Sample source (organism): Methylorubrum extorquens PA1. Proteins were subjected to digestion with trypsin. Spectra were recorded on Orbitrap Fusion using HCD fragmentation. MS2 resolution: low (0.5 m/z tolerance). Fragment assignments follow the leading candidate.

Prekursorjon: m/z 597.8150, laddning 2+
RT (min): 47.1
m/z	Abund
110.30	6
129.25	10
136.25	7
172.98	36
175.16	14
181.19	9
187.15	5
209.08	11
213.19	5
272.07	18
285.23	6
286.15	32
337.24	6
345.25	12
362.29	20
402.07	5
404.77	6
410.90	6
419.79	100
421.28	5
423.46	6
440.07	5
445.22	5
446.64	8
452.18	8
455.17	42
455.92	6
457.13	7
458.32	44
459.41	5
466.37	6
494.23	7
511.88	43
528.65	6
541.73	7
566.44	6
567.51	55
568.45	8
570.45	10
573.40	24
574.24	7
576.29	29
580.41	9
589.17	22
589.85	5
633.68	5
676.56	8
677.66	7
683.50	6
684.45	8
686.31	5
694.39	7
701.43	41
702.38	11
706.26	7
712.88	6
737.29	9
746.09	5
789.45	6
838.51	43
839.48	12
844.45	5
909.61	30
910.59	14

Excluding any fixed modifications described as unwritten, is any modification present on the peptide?
Yes, list carbamylation on the N-terminus.

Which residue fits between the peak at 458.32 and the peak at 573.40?
The difference is 115.08, which corresponds to aspartate (D), residue mass 115.03.

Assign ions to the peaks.
m/z 175.16: y1
m/z 345.25: y3
m/z 458.32: y4
m/z 573.40: y5
m/z 701.43: y6
m/z 838.51: y7
m/z 419.79: y7^2+
m/z 909.61: y8
m/z 455.17: y8^2+
m/z 511.88: y9^2+
m/z 172.98: b1
m/z 286.15: b2
m/z 494.23: b4
m/z 737.29: b6
m/z 683.50: y6-H2O
m/z 684.45: y6-NH3
m/z 466.37: a4
m/z 589.17: precursor-H2O^2+
m/z 459.41: y4 iso1
m/z 574.24: y5 iso1
m/z 702.38: y6 iso1
m/z 839.48: y7 iso1
m/z 910.59: y8 iso1

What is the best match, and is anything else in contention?
[+43.0058]-EIAHQDIGLR
Posterior probability: 85%